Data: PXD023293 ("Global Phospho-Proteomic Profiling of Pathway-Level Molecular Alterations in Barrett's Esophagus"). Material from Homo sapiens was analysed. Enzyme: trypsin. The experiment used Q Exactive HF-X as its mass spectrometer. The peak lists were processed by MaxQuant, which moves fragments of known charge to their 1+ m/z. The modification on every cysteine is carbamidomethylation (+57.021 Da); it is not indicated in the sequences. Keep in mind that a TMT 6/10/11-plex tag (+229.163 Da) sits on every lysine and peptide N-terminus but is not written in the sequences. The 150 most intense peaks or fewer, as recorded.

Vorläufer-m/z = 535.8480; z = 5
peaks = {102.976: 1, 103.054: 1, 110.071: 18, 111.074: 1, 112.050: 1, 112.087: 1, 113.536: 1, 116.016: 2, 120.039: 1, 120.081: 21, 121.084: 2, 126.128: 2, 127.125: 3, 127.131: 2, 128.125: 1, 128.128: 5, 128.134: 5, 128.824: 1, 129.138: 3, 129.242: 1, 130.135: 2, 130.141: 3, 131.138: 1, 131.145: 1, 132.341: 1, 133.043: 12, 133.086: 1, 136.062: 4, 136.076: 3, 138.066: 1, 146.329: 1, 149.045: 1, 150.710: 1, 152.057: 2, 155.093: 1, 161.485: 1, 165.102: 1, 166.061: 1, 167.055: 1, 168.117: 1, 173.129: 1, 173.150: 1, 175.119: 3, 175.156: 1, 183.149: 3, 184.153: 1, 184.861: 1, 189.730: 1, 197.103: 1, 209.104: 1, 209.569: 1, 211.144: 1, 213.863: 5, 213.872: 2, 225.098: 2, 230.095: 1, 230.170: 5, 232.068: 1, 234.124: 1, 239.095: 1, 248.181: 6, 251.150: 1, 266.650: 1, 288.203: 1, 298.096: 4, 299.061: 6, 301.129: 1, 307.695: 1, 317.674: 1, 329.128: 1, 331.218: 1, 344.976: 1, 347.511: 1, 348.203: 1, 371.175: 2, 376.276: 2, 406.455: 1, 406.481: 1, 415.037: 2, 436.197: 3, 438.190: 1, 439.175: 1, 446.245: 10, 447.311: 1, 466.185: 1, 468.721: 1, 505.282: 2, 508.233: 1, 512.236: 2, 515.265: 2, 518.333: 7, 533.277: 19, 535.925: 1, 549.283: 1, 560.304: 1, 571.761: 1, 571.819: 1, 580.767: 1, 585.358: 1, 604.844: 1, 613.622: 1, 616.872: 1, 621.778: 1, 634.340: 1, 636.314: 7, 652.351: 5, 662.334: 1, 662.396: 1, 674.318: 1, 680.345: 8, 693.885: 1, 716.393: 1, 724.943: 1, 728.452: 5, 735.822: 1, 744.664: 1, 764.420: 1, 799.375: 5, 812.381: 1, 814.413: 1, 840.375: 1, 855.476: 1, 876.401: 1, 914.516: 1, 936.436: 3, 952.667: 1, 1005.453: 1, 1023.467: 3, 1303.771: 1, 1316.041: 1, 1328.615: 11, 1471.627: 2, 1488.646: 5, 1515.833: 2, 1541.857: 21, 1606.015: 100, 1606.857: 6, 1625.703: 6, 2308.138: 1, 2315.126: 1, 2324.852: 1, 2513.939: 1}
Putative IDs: {"TDSFCPLHCPAHSHYSICTR": "near certain, 99%"}
Monoisotopic mass: 2674.2042 Da | Mass error: -0.2 ppm | Explained intensity: 48% | Backbone bonds with an ion: 16 of 19 | Protein: IgGFc-binding protein (FCGBP, Q9Y6R7)
Peak annotations:
175.119	y1
436.197	y3
549.283	y4
636.314	y5
799.375	y6
936.436	y7
468.721	y7^2
1023.467	y8
512.236	y8^2
580.767	y9^2
1328.615	y11
1488.646	y12
1625.703	y13
331.218	b1
446.245	b2
533.277	b3
680.345	b4
840.375	b5
1005.453	y8-H2O
571.761	y9-H2O^2
1471.627	y12-NH3
735.822	y12-H2O^2
515.265	b3-H2O
662.334	b4-H2O
505.282	a3
652.351	a4
812.381	a5
329.128	int CPA
348.203	int PLH
371.175	int CPL
466.185	int HCPA
508.233	int CPLH
110.071	Imm-H
112.087	Imm-R-NH3
120.081	Imm-F
133.043	Imm-C(cam)
136.076	Imm-Y
230.170	cleaved tag
126.128	reporter
127.125	reporter
127.131	reporter
128.125	reporter
128.128	reporter
128.134	reporter
129.138	reporter
130.135	reporter
130.141	reporter
131.138	reporter
131.145	reporter
111.074	Imm-H iso1
121.084	Imm-F iso1